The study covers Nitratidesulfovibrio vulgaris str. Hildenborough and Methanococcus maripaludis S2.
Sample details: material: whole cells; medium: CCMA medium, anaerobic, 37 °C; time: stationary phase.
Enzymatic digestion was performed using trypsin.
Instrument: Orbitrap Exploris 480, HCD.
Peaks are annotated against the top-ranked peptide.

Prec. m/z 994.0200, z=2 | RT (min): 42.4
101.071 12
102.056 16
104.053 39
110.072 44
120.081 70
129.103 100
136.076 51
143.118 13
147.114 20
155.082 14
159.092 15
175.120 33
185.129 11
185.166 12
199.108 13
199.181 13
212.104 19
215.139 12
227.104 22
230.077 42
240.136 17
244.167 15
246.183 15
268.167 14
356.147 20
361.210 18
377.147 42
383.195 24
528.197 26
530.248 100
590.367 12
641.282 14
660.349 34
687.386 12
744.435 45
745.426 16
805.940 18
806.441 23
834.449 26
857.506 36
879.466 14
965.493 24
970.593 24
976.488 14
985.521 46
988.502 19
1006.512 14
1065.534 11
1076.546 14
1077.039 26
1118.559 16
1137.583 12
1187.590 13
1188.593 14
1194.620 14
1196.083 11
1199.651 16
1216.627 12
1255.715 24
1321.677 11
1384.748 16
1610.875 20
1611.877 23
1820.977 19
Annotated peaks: y1 (147.114), y2 (246.183), y3 (361.210), y7 (744.435), y8 (857.506), y9 (970.593), y12 (1255.715), y13 (1384.748), y15 (1610.875), y15++ (805.940), y16++ (879.466), b2 (230.077), b3 (377.147), y1-H2O (129.103), internal PEE (356.147), internal PEEGD (528.197), internal PEEGDI (641.282), E immonium (102.056), F immonium (120.081), y15++ iso1 (806.441), y15 iso1 (1611.877)
Putative IDs:
- NDFPEEGDIIIGNVIDVK (0.90)
Formula: C88H139N21O31
Precursor mass error: +15.5 ppm
Matched intensity: 41%
Bonds covered: 10 of 17
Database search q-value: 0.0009
Protein: Translation initiation factor 2 subunit alpha (aIF2 alpha, Q6LWK2)
Position in protein: 3-20